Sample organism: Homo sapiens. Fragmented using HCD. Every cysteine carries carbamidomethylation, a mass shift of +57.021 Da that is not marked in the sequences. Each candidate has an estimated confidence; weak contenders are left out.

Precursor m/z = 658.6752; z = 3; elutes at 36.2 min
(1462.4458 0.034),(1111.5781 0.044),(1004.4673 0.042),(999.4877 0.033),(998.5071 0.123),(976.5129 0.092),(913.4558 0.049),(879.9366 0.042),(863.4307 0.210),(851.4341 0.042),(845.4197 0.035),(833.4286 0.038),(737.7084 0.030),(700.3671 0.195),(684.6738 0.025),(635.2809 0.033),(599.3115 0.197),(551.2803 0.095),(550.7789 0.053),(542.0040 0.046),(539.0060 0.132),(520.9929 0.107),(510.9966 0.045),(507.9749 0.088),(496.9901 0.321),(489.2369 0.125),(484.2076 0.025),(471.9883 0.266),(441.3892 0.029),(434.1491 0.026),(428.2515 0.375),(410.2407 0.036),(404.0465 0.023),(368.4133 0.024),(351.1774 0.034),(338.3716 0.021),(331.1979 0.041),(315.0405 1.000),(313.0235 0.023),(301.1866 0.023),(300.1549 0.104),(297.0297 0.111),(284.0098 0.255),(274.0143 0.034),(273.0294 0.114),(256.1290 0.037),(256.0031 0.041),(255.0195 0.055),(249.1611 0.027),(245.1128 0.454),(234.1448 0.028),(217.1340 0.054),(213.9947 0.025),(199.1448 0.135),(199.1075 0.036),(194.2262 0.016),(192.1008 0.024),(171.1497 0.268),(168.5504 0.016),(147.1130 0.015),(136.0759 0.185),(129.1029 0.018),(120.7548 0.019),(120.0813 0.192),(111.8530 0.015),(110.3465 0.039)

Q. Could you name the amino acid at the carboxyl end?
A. Lysine (K)

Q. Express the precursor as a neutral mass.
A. 1973.004 Da = 3 × (m/z − 1.00728).

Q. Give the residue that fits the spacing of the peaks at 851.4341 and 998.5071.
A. That is a gap of 147.0730, so it matches phenylalanine (F) (residue mass 147.0684).

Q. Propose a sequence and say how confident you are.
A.
* VVVGGHSNTFLYTGNPPSK	0.99

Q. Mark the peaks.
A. imm F 120.08; y1-H2O 129.10; imm Y 136.08; y1 147.11; a2 171.15; b2 199.14; y2 234.14; y3 331.20; internal VGGH 351.18; y4-H2O 410.24; y4 428.25; y6 599.31; y7 700.37; b9-H2O 833.43; y8-H2O 845.42; b9 851.43; y8 863.43; y17-NH3 2+ 879.94; y9 976.51; b10 998.51; b11 1111.58